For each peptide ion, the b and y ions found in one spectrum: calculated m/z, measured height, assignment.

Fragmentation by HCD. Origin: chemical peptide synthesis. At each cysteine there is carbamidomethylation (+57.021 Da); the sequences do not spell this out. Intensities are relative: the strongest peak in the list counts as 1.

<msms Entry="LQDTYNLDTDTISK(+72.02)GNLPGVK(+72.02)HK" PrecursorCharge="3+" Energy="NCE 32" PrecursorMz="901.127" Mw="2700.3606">
<moz>147.113 242.150 357.177 369.219 425.761 458.225 484.288 583.356 611.351 621.288 640.378 654.867 735.331 737.430 761.933 819.446 848.415 850.515 869.413 869.970 927.484 963.442 964.557 984.026 1021.579 1041.047 1064.490 1122.579 1173.103 1179.516 1209.605 1221.695 1230.616 1308.727 1393.648 1421.811 1480.680 1522.859 1637.886 1853.960</moz>
<height>0.13 0.66 0.19 0.12 0.03 0.04 0.32 0.06 0.04 0.06 0.11 0.02 0.07 1.00 0.04 0.03 0.06 0.10 0.11 0.01 0.08 0.02 0.10 0.03 0.44 0.06 0.03 0.09 0.06 0.02 0.01 0.09 0.16 0.44 0.01 0.02 0.01 0.06 0.01 0.04</height>
<assignment>"y1+" "b2+" "b3+" "y6++" "y7++" "b4+" "y3+" "y4+" "y10++" "b5+" "y5+" "y11++" "b6+" "y6+" "y13++" "y14++" "b7+" "y7+" "b15++" "y15++" "y16++" "b8+" "y8+" "y17++" "y9+" "y18++" "b9+" "y19++" "y20++" "b10+" "b21++" "y10+" "y21++" "y11+" "b12+" "y12+" "b13+" "y13+" "y14+" "y16+"</assignment>
</msms>

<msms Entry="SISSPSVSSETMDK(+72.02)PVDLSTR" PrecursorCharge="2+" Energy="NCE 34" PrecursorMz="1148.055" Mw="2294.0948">
<moz>175.119 201.123 476.283 787.431 987.547 1637.769</moz>
<height>0.69 0.45 0.78 1.00 0.57 0.38</height>
<assignment>"y1+" "b2+" "y4+" "y7+" "y8+" "y14+"</assignment>
</msms>

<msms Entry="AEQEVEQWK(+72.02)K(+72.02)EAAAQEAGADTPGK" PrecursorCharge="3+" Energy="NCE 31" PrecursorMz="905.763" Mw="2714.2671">
<moz>147.113 201.087 204.134 301.187 402.235 458.188 517.262 557.257 558.270 588.299 645.320 700.838 716.357 800.878 814.358 845.400 973.458 1000.437 1000.466 1044.496 1115.533 1200.553</moz>
<height>0.11 0.22 0.45 1.00 0.69 0.37 0.56 0.61 0.41 0.23 0.21 0.32 0.72 0.17 0.12 0.76 0.62 0.11 0.11 0.06 0.56 0.02</height>
<assignment>"y1+" "b2+" "y2+" "y3+" "y4+" "b4+" "y5+" "b5+" "y12++" "y6+" "y7+" "b10++" "y8+" "b12++" "b7+" "y9+" "y10+" "b8+" "b16++" "y11+" "y12+" "b9+"</assignment>
</msms>

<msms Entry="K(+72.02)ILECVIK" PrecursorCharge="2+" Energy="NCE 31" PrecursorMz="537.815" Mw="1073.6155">
<moz>147.113 260.197 314.207 324.673 359.265 381.215 427.292 437.757 556.334 874.507</moz>
<height>1.00 0.33 0.82 0.12 0.17 0.02 0.16 0.02 0.06 0.02</height>
<assignment>"y1+" "y2+" "b2+" "y5++" "y3+" "y6++" "b3+" "y7++" "b4+" "y7+"</assignment>
</msms>

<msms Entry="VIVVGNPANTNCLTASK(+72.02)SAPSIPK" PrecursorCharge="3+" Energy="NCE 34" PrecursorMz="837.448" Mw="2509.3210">
<moz>147.113 213.160 244.166 312.228 411.297 541.334 582.361 612.372 699.404 899.520 986.552 1057.589 1158.636 1271.721</moz>
<height>0.30 0.58 1.00 0.30 0.05 0.42 0.08 0.12 0.27 0.10 0.18 0.14 0.23 0.08</height>
<assignment>"y1+" "b2+" "y2+" "b3+" "b4+" "y5+" "b6+" "y6+" "y7+" "y8+" "y9+" "y10+" "y11+" "y12+"</assignment>
</msms>